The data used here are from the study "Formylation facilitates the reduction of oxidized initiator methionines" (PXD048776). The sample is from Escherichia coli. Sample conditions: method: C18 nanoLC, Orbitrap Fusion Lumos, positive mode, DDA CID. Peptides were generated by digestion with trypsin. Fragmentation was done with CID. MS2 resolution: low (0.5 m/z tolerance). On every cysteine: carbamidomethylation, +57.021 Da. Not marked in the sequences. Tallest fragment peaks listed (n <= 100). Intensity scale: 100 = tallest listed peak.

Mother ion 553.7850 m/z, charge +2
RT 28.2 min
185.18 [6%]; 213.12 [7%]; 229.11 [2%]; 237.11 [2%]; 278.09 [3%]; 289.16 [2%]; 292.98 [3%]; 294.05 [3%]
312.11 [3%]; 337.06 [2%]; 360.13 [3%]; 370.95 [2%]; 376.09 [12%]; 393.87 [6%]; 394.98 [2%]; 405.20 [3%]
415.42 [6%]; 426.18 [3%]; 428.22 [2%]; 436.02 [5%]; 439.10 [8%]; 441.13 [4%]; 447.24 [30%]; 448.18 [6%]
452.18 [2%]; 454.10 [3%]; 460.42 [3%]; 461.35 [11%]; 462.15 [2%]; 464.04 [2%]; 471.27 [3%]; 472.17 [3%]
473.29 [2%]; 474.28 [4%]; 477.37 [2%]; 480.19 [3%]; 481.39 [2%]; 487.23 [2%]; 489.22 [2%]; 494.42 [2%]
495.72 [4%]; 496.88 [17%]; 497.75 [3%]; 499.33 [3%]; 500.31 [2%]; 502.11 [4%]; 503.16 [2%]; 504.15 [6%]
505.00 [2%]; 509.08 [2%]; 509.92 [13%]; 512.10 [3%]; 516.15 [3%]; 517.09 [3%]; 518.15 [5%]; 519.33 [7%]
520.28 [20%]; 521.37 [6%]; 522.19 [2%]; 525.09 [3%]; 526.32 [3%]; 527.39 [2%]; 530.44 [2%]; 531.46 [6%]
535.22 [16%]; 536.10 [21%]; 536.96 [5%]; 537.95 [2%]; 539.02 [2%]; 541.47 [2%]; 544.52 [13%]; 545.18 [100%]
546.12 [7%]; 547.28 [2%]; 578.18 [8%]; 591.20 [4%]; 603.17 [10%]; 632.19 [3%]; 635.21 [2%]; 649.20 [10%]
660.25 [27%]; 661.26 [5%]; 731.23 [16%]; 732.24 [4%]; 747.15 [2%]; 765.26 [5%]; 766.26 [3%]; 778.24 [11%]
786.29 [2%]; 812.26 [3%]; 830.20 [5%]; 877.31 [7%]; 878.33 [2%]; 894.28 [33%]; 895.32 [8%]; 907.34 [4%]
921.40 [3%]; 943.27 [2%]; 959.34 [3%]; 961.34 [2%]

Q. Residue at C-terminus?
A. R, arginine.

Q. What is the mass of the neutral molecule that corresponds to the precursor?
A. The value is 1105.555 Da, the product of (m/z − 1.00728) and 2.

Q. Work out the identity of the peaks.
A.
y3 360.13
y6 603.17
y8 731.23
y9 894.28
b2 213.12
b3 376.09
b5 504.15
b8 747.15
y9-NH3 877.31
y4 or b4 447.24
y7 or b7 660.25
p-H2O++ 544.52
b5 13C 505.00
y8 13C 732.24
y9-NH3 13C 878.33
y9 13C 895.32

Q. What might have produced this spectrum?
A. LVM(diox)AGGVSANR 90%

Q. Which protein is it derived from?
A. tRNA N6-adenosine threonylcarbamoyltransferase (tsaD, Q8XBK3), residues 263 to 273.